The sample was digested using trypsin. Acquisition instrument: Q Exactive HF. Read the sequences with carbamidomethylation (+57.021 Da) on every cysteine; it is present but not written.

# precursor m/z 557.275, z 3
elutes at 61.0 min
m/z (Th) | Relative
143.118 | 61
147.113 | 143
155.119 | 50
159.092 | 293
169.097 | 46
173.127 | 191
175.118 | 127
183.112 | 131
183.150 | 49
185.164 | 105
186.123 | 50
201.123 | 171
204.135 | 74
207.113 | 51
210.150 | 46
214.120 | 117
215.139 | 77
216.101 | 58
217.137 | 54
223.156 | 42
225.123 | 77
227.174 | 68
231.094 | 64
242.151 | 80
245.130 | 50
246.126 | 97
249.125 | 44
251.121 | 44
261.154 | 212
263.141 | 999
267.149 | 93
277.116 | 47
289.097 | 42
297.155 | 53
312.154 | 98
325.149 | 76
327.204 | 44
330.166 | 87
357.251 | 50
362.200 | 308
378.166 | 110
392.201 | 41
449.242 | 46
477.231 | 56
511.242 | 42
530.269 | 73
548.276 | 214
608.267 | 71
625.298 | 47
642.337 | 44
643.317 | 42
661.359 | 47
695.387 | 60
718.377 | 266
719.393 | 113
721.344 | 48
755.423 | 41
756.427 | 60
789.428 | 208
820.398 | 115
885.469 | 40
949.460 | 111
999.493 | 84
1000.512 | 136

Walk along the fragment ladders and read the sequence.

Precursor (3+) at m/z 557.275: neutral mass 1668.803 Da.

In the y series, reading runs from the C-terminus and begins at water plus a proton (19.018):
y1 147.113: +128.095 = K
y2 204.135: +57.022 = G
y3 261.154: +57.019 = G
y4 362.200: +101.046 = T
y5 548.276: +186.076 = W
y6 661.359: +113.083 = L/I
y7 718.377: +57.018 = G
y8 789.428: +71.051 = A
y9 949.460: +160.032 = C(+57.02)
The last y ion falls 720.35 short of MH+, which corresponds to a stretch of undetermined residues

b ladder as read from the N-terminus, with a proton (1.007) as the base:
b2 201.123: +200.116 = possibly L/I + S, or T + V
b3 330.166: +129.043 = E
b4 477.231: +147.065 = F
b5 608.267: +131.036 = M
b6 721.344: +113.077 = L/I

From these steps alone: [200.116 Da]EFMLCAGLWTGGK. Any L could be I.

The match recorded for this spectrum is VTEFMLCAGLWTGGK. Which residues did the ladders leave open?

200.116 = VT (calculated 200.116)
The peptide's calculated mass is 1668.800 Da.

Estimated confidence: high, 99%
Identified fragments:
mz,ion
147.11,y1
159.09,imm W
173.13,a2
183.11,b2-H2O
186.12,y2-H2O
201.12,b2
204.14,y2
217.14,internal ML-CO
231.09,internal TE
242.15,internal AGL
245.13,internal ML
261.15,y3
277.12,internal EF
289.10,internal CAG
312.15,b3-H2O
330.17,b3
362.20,y4
378.17,internal TEF
392.20,internal FML
477.23,b4
530.27,y5-H2O
548.28,y5
608.27,b5
661.36,y6
718.38,y7
721.34,b6
789.43,y8
949.46,y9